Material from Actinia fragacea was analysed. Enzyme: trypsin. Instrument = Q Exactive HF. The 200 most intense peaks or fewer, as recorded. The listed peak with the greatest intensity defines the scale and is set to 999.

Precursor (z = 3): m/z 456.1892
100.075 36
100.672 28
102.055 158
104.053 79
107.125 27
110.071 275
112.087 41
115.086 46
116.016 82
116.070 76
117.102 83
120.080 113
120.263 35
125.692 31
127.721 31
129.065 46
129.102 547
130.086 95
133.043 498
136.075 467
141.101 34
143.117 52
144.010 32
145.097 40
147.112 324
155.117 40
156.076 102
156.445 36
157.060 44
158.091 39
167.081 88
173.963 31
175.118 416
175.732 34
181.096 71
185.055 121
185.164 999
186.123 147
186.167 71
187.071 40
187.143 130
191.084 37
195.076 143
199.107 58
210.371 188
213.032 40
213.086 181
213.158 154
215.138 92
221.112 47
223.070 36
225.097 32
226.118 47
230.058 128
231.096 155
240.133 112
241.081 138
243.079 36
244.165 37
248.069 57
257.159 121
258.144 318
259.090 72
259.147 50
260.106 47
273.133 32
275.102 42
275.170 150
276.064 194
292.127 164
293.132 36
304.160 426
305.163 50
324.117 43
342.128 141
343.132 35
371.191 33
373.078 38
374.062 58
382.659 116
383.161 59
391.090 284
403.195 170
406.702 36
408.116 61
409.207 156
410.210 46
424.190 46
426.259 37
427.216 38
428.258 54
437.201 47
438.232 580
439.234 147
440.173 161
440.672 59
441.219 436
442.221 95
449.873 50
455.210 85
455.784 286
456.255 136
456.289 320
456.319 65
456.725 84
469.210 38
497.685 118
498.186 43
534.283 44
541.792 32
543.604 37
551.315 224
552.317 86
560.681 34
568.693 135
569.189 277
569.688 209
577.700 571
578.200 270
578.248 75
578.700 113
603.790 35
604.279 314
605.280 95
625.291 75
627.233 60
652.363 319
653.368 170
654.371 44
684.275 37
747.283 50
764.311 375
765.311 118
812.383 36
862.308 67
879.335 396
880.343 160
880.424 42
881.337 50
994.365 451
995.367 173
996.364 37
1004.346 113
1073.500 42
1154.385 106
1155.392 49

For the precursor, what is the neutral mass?
1365.546 Da, which is the difference m/z − 1.00728 multiplied by 3.

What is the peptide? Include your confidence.
LVC[Carbamidomethyl]DDC[Carbamidomethyl]YHER
Estimated confidence: near certain
Other contenders: none found

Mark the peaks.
{"175.118": "y1", "304.160": "y2", "441.219": "y3", "221.112": "y3^2+", "604.279": "y4", "764.311": "y5", "382.659": "y5^2+", "879.335": "y6", "440.173": "y6^2+", "994.365": "y7", "497.685": "y7^2+", "1154.385": "y8", "577.700": "y8^2+", "627.233": "y9^2+", "213.158": "b2", "158.091": "y1-NH3", "424.190": "y3-NH3", "747.283": "y5-NH3", "862.308": "y6-NH3", "568.693": "y8-H2O^2+", "569.189": "y8-NH3^2+", "185.164": "a2", "248.069": "int. C[Carbamidomethyl]D-CO", "260.106": "int. VC[Carbamidomethyl]", "276.064": "int. C[Carbamidomethyl]D", "391.090": "int. C[Carbamidomethyl]DD", "102.055": "immonium E", "110.071": "immonium H", "112.087": "immonium R-NH3", "133.043": "immonium C(cam)", "136.075": "immonium Y", "186.167": "a2 M+1", "305.163": "y2 M+1", "383.161": "y5^2+ M+1", "440.672": "y6^2+ M+1", "442.221": "y3 M+1", "498.186": "y7^2+ M+1", "569.688": "y8-NH3^2+ M+1", "578.200": "y8^2+ M+1", "578.700": "y8^2+ M+2", "605.280": "y4 M+1", "765.311": "y5 M+1", "880.343": "y6 M+1", "995.367": "y7 M+1", "996.364": "y7 M+2", "1155.392": "y8 M+1"}

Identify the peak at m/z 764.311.
The annotation at m/z 764.311 is y5, which stands for the last 5 residues (CYHER), charge 1+.

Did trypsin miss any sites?
No.

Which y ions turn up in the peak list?
y1, y2, y3, y4, y5, y6, y7, y8 and y9.

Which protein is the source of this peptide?
Four and a half LIM domains protein 2-like (LOC116299766, A0A6P8IAU5, Actinia tenebrosa), residues 111 to 120.